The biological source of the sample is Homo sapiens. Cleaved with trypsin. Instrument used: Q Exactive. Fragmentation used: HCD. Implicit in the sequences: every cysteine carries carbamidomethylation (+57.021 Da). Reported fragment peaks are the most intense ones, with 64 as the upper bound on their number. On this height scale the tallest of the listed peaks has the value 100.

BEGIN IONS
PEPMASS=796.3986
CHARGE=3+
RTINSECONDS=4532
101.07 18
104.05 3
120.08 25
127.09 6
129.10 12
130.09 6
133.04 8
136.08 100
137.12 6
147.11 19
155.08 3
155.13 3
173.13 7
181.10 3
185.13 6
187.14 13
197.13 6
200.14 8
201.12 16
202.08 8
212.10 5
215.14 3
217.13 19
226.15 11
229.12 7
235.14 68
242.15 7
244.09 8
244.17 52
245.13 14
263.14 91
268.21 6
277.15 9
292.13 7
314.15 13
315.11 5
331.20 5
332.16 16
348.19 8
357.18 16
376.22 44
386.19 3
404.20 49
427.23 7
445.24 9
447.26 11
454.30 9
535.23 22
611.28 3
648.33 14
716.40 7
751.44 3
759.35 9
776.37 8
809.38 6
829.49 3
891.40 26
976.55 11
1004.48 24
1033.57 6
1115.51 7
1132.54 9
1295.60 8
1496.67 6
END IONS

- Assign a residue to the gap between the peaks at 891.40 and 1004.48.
  Observed difference: 113.08. Matching residue: leucine or isoleucine (L/I). Residue mass: 113.08.

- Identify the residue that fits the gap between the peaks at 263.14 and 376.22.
  Taking the difference yields 113.08, in agreement with leucine or isoleucine (L/I), residue mass 113.08.

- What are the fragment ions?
  imm. Q (101.07), imm. M (104.05), imm. F (120.08), y1-H2O (129.10), y1-NH3 (130.09), imm. C(cam) (133.04), imm. Y (136.08), y1 (147.11), int. SL-CO (173.13), int. LA (185.13), int. SL (201.12), int. SN (202.08), y2-H2O (226.15), int. LD (229.12), a2 (235.14), int. QL (242.15), int. DQ (244.09), y2 (244.17), b2-H2O (245.13), b2 (263.14), int. YL (277.15), int. YQ (292.13), int. PFS-H2O (314.15), int. PFS (332.16), int. YLA (348.19), int. QLD (357.18), b3 (376.22), y3-H2O (386.19), y3 (404.20), int. YLAP (445.24), b4 (447.26), y4 (535.23), y5 (648.33), y6-NH3 (759.35), y6 (776.37), y7 (891.40), y8 (1004.48), y9-NH3 (1115.51), y9 (1132.54), y10 (1295.60), y12 (1496.67)

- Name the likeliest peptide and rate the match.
  VYLAPFSLSNYQLDQLMCPK, probability 0.99